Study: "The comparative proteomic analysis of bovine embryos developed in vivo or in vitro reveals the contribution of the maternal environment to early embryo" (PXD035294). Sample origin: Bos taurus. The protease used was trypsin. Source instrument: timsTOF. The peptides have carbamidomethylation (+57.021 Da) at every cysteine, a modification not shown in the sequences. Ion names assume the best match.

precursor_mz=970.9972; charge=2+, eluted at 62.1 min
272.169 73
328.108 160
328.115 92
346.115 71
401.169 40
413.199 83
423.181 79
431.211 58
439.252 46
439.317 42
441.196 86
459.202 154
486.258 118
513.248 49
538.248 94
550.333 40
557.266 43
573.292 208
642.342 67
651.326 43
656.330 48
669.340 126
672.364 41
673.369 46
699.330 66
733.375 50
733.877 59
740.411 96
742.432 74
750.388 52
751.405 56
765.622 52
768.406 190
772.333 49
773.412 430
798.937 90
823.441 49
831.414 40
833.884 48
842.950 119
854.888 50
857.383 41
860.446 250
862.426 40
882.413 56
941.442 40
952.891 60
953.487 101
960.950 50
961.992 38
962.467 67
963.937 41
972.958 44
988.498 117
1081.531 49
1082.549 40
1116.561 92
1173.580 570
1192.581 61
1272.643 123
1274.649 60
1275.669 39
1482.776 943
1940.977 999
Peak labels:
272.169 → y2
328.115 → b3-18
346.115 → b3
431.211 → a4
441.196 → b4-18
459.202 → b4
486.258 → y4
538.248 → b5-18
573.292 → y5
651.326 → b6-18
669.340 → b6
672.364 → y6
733.375 → y14-17(2+)
733.877 → y14-17(2+) M+1
740.411 → a7
750.388 → b7-18
768.406 → b7
773.412 → y7
860.446 → y8
953.487 → b9
961.992 → parent-18(2+)
962.467 → parent-17(2+)
988.498 → y9
1081.531 → b10
1116.561 → y10
1173.580 → y11
1272.643 → y12
1482.776 → y14
1940.977 → parent
Possible identities:
* EESLPLVGQQSTVSDVPR	99%
Monoisotopic mass: 1939.9851 Da
Intensity explained: 73%
Neutral mass: 1939.980 Da
Order not fixed by the main ion series: E1-S3, P5-L6, D15-V16, P17-R18